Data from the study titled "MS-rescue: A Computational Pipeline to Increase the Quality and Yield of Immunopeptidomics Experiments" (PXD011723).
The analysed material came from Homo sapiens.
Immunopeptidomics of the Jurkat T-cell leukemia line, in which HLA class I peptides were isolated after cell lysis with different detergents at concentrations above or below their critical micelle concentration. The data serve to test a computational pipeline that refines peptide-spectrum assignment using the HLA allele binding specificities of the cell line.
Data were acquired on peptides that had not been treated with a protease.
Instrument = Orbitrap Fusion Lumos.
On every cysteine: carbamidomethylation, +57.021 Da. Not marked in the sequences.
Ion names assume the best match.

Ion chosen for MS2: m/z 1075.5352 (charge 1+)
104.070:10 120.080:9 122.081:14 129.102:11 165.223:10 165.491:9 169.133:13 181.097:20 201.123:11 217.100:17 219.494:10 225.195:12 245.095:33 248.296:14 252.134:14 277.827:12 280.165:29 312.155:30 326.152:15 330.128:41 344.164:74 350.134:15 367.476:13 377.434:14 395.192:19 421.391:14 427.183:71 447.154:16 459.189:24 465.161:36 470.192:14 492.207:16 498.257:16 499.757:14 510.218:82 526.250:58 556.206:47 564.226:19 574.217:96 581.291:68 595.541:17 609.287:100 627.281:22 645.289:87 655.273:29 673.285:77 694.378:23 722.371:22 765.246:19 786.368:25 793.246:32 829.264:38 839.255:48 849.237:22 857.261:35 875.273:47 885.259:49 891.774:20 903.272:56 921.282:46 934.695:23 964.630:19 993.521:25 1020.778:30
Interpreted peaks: 245.095 = b2; 344.164 = b3; 459.189 = b4; 574.217 = b5; 673.285 = b6; 786.368 = b7; 181.097 = b2-CH4SO; 280.165 = b3-CH4SO; 395.192 = b4-CH4SO; 510.218 = b5-CH4SO; 556.206 = b5-H2O; 609.287 = b6-CH4SO; 655.273 = b6-H2O; 722.371 = b7-CH4SO; 217.100 = a2; 645.289 = a6; 312.155 = internal PVD; 330.128 = internal VDD; 427.183 = internal PVDD; 526.250 = internal PVDDV
Candidate: M[Oxidation]PVDDVIGTL
Estimated probability: 0.99
Other contenders: nothing close
Modifications: oxidation on M1 | Formula: C46H78N10O17S | Theoretical neutral mass: 1074.5267 Da | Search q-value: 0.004 | Organism: Homo sapiens | Observed mass: 1074.528 Da